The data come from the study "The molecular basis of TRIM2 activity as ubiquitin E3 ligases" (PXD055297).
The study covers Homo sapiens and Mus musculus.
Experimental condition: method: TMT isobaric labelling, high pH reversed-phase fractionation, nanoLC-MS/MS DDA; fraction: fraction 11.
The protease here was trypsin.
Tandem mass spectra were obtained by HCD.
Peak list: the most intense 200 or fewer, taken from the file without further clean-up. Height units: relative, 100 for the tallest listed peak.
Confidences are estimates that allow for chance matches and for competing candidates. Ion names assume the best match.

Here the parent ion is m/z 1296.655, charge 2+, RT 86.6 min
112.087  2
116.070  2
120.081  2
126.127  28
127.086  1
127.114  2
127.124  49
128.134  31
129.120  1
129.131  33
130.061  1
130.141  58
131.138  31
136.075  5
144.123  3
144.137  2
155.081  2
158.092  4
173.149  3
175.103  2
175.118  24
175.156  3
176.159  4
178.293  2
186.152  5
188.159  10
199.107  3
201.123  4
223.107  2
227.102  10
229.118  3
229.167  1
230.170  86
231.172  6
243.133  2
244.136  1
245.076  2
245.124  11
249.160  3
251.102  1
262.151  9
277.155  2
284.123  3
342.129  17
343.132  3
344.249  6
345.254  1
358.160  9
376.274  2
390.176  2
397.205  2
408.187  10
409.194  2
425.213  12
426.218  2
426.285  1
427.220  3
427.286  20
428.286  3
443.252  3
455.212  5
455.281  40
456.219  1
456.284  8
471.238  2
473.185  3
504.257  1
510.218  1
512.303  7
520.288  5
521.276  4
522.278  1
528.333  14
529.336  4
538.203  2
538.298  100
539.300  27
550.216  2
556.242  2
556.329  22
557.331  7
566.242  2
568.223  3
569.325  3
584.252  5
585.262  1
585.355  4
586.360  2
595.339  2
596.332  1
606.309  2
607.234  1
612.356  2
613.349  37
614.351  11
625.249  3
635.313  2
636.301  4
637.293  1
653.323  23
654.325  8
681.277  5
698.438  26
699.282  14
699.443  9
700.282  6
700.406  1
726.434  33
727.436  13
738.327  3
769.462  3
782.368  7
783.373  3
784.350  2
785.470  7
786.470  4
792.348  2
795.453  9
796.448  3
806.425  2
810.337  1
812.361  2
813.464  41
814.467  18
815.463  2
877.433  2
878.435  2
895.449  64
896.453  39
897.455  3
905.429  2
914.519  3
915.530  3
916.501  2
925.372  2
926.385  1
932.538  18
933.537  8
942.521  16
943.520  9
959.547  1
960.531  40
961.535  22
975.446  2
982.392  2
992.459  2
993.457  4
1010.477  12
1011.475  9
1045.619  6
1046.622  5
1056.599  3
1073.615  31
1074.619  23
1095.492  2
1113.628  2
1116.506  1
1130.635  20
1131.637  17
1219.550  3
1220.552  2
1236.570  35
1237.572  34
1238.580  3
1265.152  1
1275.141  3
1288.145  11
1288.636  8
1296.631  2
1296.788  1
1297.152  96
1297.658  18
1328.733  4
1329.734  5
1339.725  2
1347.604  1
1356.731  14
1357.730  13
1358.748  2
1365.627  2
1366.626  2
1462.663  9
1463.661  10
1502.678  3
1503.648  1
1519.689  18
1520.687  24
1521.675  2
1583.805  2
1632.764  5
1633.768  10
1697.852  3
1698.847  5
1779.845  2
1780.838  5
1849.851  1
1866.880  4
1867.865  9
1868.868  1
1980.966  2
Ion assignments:
175.118,y(1) +R
262.151,y(2) +S
425.213,y(3) +Y
538.298,y(4) +L
653.323,y(5) +D
782.368,y(6) +E
895.449,y(7) +L
1010.477,y(8) +D
1236.570,y(10) +PE
1462.663,y(12) +PE
1519.689,y(13) +G
1632.764,y(14) +L
1779.845,y(15) +F
1866.880,y(16) +S
455.281,b(2) +(tmt)-PQ
556.329,b(3) +T
613.349,b(4) +G
726.434,b(5) +L
813.464,b(6) +S
960.531,b(7) +F
1073.615,b(8) +L
1130.635,b(9) +G
1356.731,b(11) +PE
1697.852,b(14) +PED
158.092,y(1)-NH3
245.124,y(2)-NH3
408.187,y(3)-NH3
520.288,y(4)-H2O
635.313,y(5)-H2O
636.301,y(5)-NH3
877.433,y(7)-H2O
992.459,y(8)-H2O
993.457,y(8)-NH3
1219.550,y(10)-NH3
1347.604,y(11)-H2O
1849.851,y(16)-NH3
595.339,b(4)-H2O
795.453,b(6)-H2O
942.521,b(7)-H2O
1056.599,b(8)-NH3
427.286,a(2)
528.333,a(3)
585.355,a(4)
698.438,a(5)
785.470,a(6)
932.538,a(7)
1045.619,a(8)
1328.733,a(11)
1288.145,precursor-NH3^2+
127.086,internal GP-CO
155.081,internal GP
199.107,internal PE-CO
201.123,internal LS
223.107,internal YS-CO
227.102,internal PE
229.118,internal DL
243.133,internal LE
245.076,internal ED
249.160,internal LY-CO
251.102,internal YS
277.155,internal LY
284.123,internal GPE
342.129,internal PED
358.160,internal EDL
397.205,internal LGPE
455.212,internal PEDL
473.185,internal DLED
568.223,internal PEPED
584.252,internal PEDLE
699.282,internal PEDLED
112.087,imm. R-NH3
120.081,imm. F
136.075,imm. Y
230.170,intact tag
126.127,reporter ion
127.124,reporter ion
128.134,reporter ion
129.131,reporter ion
130.141,reporter ion
131.138,reporter ion
231.172,intact tag isotope
343.132,internal PED isotope
409.194,y(3)-NH3 isotope
426.218,y(3) isotope
428.286,a(2) isotope
456.219,internal PEDL isotope
456.284,b(2) isotope
529.336,a(3) isotope
539.300,y(4) isotope
557.331,b(3) isotope
586.360,a(4) isotope
614.351,b(4) isotope
654.325,y(5) isotope
699.443,a(5) isotope
700.282,internal PEDLED isotope
727.436,b(5) isotope
783.373,y(6) isotope
786.470,a(6) isotope
814.467,b(6) isotope
815.463,b(6) 2nd isotope
878.435,y(7)-H2O isotope
896.453,y(7) isotope
897.455,y(7) 2nd isotope
933.537,a(7) isotope
943.520,b(7)-H2O isotope
961.535,b(7) isotope
1011.475,y(8) isotope
1046.622,a(8) isotope
1074.619,b(8) isotope
1131.637,b(9) isotope
1220.552,y(10)-NH3 isotope
1237.572,y(10) isotope
1238.580,y(10) 2nd isotope
1288.636,precursor-NH3^2+ isotope
1329.734,a(11) isotope
1357.730,b(11) isotope
1463.661,y(12) isotope
1520.687,y(13) isotope
1633.768,y(14) isotope
1698.847,b(14) isotope
Match: (tmt)-PQTGLSFLGPEPEDLEDLYSR, probability 99%
Modified residues: a TMT 6/10/11-plex tag on the N-terminus
Formula: C113[13C]4H179N26[15N]O39
Theoretical neutral mass: 2591.2958 Da
Share of listed intensity explained: 84%